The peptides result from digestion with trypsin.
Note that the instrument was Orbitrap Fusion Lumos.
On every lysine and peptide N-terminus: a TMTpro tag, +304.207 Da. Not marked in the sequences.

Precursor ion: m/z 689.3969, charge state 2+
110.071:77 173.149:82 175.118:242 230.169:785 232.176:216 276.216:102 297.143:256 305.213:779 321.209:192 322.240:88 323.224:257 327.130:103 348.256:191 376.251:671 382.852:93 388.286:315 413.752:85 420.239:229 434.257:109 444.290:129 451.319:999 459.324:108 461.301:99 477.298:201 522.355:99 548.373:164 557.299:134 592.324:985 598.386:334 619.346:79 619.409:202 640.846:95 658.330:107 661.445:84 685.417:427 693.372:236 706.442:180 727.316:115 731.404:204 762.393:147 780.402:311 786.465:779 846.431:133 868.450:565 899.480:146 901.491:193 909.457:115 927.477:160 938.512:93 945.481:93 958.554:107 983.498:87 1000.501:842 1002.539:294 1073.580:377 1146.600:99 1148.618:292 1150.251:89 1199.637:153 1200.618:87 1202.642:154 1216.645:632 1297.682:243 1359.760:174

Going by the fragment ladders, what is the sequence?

Taking the precursor at m/z 689.3969 with its charge of 2+, we get a neutral mass of 1376.779 Da.

y fragments, read from the C-terminus, starting with one water and one proton (19.018):
y1 451.319: +432.301 = K(+304.21)
y2 598.386: +147.067 = F
y3 685.417: +87.031 = S
y4 786.465: +101.048 = T
y5 901.491: +115.026 = D
y6 1002.539: +101.048 = T
Step from the last y ion to MH+: 375.25 = A with the terminal +304.21

From the N-terminus, the b series, with one proton (1.007) as its origin:
b1 376.251: +375.244 = A with the terminal +304.21
b2 477.298: +101.047 = T
b3 592.324: +115.026 = D
b4 693.372: +101.048 = T
b5 780.402: +87.030 = S
b6 927.477: +147.075 = F
What is left from the last b ion to MH+ less water: 432.30 = K(+304.21)

ATDTSFK matches; calculated mass 1376.780 Da.

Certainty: very high
What each peak is: 305.213 tag ion; 348.256 a1; 376.251 b1; 451.319 y1; 477.298 b2; 592.324 b3; 598.386 y2; 685.417 y3; 693.372 b4; 762.393 b5-H2O; 780.402 b5; 786.465 y4; 899.480 a6; 901.491 y5; 909.457 b6-H2O; 927.477 b6; 1002.539 y6